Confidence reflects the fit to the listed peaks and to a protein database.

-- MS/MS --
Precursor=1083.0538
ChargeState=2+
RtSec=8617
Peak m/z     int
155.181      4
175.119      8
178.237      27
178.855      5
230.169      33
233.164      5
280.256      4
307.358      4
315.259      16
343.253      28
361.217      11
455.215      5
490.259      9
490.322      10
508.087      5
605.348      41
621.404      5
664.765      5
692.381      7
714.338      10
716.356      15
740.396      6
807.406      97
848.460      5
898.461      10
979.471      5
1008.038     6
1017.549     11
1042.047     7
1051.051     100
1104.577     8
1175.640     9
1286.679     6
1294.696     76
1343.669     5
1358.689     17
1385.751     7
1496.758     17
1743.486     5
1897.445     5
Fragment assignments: 175.119 [y1]; 361.217 [y3]; 490.259 [y4]; 716.356 [y6]; 1358.689 [y12]; 343.253 [b1]; 490.322 [b2]; 605.348 [b3]; 692.381 [b4]; 807.406 [b5]; 1017.549 [b7]; 1104.577 [b8]; 898.461 [y8-CH4SO]; 1294.696 [y12-CH4SO]; 1496.758 [y14-CH4SO]; 1286.679 [b10-CH4SO]; 1385.751 [b11-CH4SO]; 315.259 [a1]; 1051.051 [parent-CH4SO++]; 455.215 [int(VPEE)]; 230.169 [intact tag]
Likeliest peptide: (tmt)-LFDSDPISVM(ox)VPEEVSR - very strong
PTMs: a TMT 6/10/11-plex tag on the N-terminus and oxidation on M10
Elemental formula: C92[13C]4H154N21[15N]O32S
Calculated monoisotopic mass: 2164.0925 Da
Precursor error: +0.3 ppm
Matched intensity: 81%
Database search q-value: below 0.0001
Source protein: Clusterin (CLU, A0ABI7ZKA1)
Position in protein: 418-434
Taxon: Felis catus
Neutral mass: 2164.093 Da

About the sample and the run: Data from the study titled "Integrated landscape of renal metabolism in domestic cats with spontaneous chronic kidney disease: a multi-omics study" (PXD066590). The sample material stems from Felis catus. Sample conditions: material: kidney cortex. Proteins were subjected to digestion with trypsin. Instrument: Orbitrap Fusion Lumos.